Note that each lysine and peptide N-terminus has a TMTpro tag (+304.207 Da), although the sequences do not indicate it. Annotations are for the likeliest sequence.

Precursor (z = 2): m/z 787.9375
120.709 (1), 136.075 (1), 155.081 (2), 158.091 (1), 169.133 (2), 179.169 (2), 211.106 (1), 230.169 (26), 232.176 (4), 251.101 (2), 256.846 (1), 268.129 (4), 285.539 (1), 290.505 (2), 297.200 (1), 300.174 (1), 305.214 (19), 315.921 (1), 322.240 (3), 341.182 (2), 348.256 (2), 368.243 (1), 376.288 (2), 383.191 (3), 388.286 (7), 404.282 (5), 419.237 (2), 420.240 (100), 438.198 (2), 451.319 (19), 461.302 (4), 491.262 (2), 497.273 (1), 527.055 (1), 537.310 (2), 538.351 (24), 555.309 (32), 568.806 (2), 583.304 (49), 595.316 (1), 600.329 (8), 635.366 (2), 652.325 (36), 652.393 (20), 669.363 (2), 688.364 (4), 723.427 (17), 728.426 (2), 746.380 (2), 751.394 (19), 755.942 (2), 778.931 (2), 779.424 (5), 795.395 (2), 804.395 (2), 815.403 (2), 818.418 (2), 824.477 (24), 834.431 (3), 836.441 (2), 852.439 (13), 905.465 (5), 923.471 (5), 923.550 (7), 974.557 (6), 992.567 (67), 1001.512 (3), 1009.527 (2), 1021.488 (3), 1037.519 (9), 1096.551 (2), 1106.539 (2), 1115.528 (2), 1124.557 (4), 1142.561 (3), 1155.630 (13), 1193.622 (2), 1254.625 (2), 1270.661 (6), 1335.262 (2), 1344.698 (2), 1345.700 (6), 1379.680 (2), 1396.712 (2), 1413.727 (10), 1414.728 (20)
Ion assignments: y1 451.319, y2 538.351, y3 652.393, y4 723.427, y5 824.477, y6 923.550, y7 992.567, y8 1155.630, b1 420.240, b2 583.304, b3 652.325, b4 751.394, b5 852.439, b6 923.471, b7 1037.519, b8 1124.557, y3-NH3 635.366, y7-H2O 974.557, b5-H2O 834.431, b6-H2O 905.465, b8-H2O 1106.539, a2 555.309, a7 1009.527, a8 1096.551, prec-H2O 2+ 778.931, prec-NH3 2+ 779.424, int S(-h2o)VTA 341.182, immonium Y 136.075, whole tag 305.214
Rank 1: DYS(-h2o)VTANSK - good, 90%
Explained intensity: 73%
Backbone bonds with an ion: 8 of 8
Organism: Mus musculus
Order not fixed by the main ion series: none

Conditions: Source organism: Mus musculus. Sample details: strain: C57BL/6J; genotype: wild type; mixed in run: ages 6, 15, 24 and 30 months. Enzymatic digestion was performed using trypsin. The measurements were made on Orbitrap Fusion Lumos.